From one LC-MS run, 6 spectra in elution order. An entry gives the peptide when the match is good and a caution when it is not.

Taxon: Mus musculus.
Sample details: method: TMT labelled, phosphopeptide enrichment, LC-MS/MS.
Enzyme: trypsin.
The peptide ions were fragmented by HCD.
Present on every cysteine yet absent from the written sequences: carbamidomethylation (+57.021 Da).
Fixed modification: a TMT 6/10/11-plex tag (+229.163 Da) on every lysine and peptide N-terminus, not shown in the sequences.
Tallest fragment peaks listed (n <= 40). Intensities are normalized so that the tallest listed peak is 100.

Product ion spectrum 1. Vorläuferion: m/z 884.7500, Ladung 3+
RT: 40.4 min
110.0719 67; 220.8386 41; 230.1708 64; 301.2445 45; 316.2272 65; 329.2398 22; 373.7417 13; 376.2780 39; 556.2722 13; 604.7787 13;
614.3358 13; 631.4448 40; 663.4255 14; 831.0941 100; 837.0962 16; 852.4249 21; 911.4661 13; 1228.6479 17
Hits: {"VM[+15.9949]HTQCHS[+79.9663]TPDSAEDVRK": 0.35, "VM[+15.9949]HTQCHSTPDS[+79.9663]AEDVRK": 0.30, "VM[+15.9949]HT[+79.9663]QCHSTPDSAEDVRK": 0.20, "another sequence or form": 0.15}
Identified fragments for the leading candidate: 110.0719 immonium H, 230.1708 tag ion, 301.2445 a1, 316.2272 y3^2, 329.2398 b1, 373.7417 y4^2, 376.2780 y1, 604.7787 b8-98^2, 614.3358 y9-18^2, 631.4448 y3, 1228.6479 y9-17

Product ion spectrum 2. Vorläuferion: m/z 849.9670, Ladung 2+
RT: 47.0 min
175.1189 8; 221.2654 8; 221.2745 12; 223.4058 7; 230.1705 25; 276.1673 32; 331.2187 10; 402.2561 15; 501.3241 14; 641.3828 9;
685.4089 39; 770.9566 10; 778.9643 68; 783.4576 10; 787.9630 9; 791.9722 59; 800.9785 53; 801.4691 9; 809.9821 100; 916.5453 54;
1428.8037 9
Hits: {"TAVTT[+79.9663]PKGETR": 0.95, "TAVT[+79.9663]TPKGETR": 0.05}
Order not shown by the fragments: T4-T5, P6-E9
Identified fragments for the leading candidate: 175.1189 y1, 230.1705 tag ion, 276.1673 y2, 331.2187 b1, 402.2561 b2, 501.3241 b3, 641.3828 internal-PKGE, 685.4089 b5-98, 800.9785 precursor-98^2, 916.5453 y6

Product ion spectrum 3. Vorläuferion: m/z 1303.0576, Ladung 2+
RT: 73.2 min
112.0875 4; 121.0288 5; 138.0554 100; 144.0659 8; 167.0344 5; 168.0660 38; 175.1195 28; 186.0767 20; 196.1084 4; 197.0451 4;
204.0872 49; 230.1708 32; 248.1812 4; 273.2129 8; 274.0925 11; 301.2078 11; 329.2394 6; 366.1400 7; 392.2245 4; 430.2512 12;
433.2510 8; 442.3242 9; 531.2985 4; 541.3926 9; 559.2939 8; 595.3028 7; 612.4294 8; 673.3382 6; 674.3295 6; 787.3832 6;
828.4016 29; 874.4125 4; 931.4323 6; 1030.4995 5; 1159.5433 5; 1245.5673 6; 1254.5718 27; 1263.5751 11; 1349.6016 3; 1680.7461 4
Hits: {"AEENNSGVESSGYGS[+79.9663]PGPTWDR": 0.65, "AEENNSGVES[+79.9663]SGYGSPGPTWDR": 0.10, "AEENNSGVESS[+79.9663]GYGSPGPTWDR": 0.10, "AEENNSGVESSGY[+79.9663]GSPGPTWDR": 0.05}
Identified fragments for the leading candidate: 112.0875 immonium R-17, 175.1195 y1, 230.1708 tag ion, 273.2129 a1, 301.2078 b1, 430.2512 b2, 531.2985 a3, 559.2939 b3, 673.3382 b4, 674.3295 y5, 787.3832 b5, 828.4016 y7, 874.4125 b6, 931.4323 b7, 1030.4995 b8, 1159.5433 b9

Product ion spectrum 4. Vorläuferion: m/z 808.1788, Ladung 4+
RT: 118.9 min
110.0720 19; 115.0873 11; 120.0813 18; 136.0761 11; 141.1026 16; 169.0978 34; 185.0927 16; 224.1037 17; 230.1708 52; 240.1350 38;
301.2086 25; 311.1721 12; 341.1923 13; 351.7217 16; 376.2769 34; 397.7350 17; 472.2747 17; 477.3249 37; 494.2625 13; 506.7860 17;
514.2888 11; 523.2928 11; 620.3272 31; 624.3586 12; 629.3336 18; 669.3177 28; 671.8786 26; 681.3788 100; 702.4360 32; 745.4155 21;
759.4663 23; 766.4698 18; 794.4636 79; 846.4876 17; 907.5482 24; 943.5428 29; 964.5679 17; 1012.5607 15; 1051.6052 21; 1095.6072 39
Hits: {"APPEGLLGSPAAASGESALLTS[+79.9663]PSGPQTK": 0.95}
Order not shown by the fragments: P2-E4, P10-S22, S24-G25, P26-Q27
Identified fragments: 141.1026 internal-PA-28, 169.0978 internal-PA, 185.0927 internal-SP, 230.1708 tag ion, 240.1350 internal-PAA, 301.2086 b1, 311.1721 internal-PAAA, 351.7217 y4^2, 376.2769 y1, 472.2747 y7^2, 477.3249 y2, 494.2625 internal-PPEGL, 506.7860 y8-98^2, 624.3586 b4, 681.3788 b5, 702.4360 y4, 766.4698 a6, 794.4636 b6, 846.4876 y6, 907.5482 b7, 943.5428 y7, 964.5679 b8, 1012.5607 y8-98, 1051.6052 b9

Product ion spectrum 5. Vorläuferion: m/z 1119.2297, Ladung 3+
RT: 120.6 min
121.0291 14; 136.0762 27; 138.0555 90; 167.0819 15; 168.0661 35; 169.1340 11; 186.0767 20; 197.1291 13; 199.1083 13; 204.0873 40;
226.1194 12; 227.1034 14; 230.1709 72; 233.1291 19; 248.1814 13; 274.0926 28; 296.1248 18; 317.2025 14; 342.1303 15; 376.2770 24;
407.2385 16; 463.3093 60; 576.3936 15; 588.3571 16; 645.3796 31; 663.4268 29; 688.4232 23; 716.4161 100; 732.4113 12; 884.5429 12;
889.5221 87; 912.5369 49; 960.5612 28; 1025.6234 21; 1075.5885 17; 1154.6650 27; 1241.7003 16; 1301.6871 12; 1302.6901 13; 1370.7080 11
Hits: {"SLGTGAPVIESPYGESIS[+79.9663]PEDAPESISK": 0.85, "SLGTGAPVIESPYGES[+79.9663]ISPEDAPESISK": 0.05, "SLGTGAPVIESPY[+79.9663]GESISPEDAPESISK": 0.05}
Order not shown by the fragments: L2-T4, P7-V8, P12-S18, P19-E20, P23-E24
Identified fragments for the leading candidate: 136.0762 immonium Y, 169.1340 internal-PV-28, 197.1291 internal-PV, 199.1083 internal-PE-28, 226.1194 internal-GAP, 227.1034 internal-PE, 230.1709 tag ion, 317.2025 b1, 342.1303 internal-PED, 376.2770 y1, 463.3093 y2, 576.3936 y3, 588.3571 b4, 645.3796 b5, 663.4268 y4, 688.4232 a6, 716.4161 b6, 884.5429 a8, 889.5221 y6, 912.5369 b8, 960.5612 y7, 1025.6234 b9, 1075.5885 y8, 1154.6650 b10, 1241.7003 b11, 1301.6871 y10, 1302.6901 y10 isotope, 1370.7080 y11-98

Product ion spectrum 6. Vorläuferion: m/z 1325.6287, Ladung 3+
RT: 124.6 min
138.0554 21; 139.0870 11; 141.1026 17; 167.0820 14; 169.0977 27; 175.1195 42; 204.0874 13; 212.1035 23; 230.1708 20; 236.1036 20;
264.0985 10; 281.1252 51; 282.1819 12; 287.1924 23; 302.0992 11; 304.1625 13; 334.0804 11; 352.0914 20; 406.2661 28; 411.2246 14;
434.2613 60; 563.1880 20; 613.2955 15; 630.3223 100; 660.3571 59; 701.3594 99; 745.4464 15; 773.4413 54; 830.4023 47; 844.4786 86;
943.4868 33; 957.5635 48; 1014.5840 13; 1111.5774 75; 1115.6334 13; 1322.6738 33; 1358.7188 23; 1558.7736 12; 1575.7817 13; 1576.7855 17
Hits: {"GFPELALGTQDAGSEGAADDVAPSS[+79.9663]PNPALEAPTQER": 0.75, "GFPELALGTQDAGSEGAADDVAPS[+79.9663]SPNPALEAPTQER": 0.15}
Identified fragments for the leading candidate: 141.1026 internal-AP-28, 169.0977 internal-AP, 175.1195 y1, 212.1035 internal-PN, 230.1708 tag ion, 282.1819 internal-PAL, 287.1924 b1, 302.0992 internal-ADD, 304.1625 y2, 334.0804 internal-PSS[+79.9663]-18, 352.0914 internal-PSS[+79.9663], 406.2661 a2, 411.2246 internal-PELA, 434.2613 b2, 563.1880 internal-PSS[+79.9663]PN, 613.2955 y5-17, 630.3223 y5, 660.3571 b4, 701.3594 y6, 745.4464 a5, 773.4413 b5, 830.4023 y7, 844.4786 b6, 943.4868 y8, 957.5635 b7, 1014.5840 b8, 1111.5774 y10, 1115.6334 b9, 1322.6738 y12, 1358.7188 b11, 1575.7817 y15-98, 1576.7855 y15-98 isotope